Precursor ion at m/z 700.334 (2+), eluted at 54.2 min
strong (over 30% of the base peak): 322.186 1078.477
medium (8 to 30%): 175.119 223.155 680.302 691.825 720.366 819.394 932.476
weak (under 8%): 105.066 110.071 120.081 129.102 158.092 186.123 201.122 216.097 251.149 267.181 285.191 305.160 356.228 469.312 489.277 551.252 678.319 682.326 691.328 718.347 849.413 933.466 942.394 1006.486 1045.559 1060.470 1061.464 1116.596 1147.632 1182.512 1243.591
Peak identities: 175.119 -> y1 +R, 322.186 -> y2 +F, 551.252 -> y4 +ND, 680.302 -> y5 +E, 942.394 -> y7 +FD, 201.122 -> b2 +VT, 720.366 -> b6, 849.413 -> b7 +E, 1078.477 -> b9 +ND, 158.092 -> y1-NH3, 305.160 -> y2-NH3, 1182.512 -> y9-NH3, 1060.470 -> b9-H2O, 691.328 -> precursor-H2O++, 691.825 -> precursor-NH3++, 120.081 -> Imm-F, 1061.464 -> b9-H2O M+1
ID: VTTRFDENDFR (99%)
Chemical formula: C60H90N18O21; Monoisotopic mass: 1398.6528 Da; Bonds covered: 6 of 10; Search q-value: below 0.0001; Source protein: Metal-dependent carboxypeptidase (BATR1942_08895, A0ABN3ZD92); Location: 247-257; Organism: Bacillus atrophaeus; Neutral mass: 1398.653 Da

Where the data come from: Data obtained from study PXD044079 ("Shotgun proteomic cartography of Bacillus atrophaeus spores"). The sample was obtained from Bacillus atrophaeus ATCC 9372. Conditions of this sample: strain: ATCC 9372; material: spores; extract: SDS-PAGE single band, trypsin digest. Proteolytic enzyme: trypsin. Measurements were performed with Q Exactive HF as the instrument.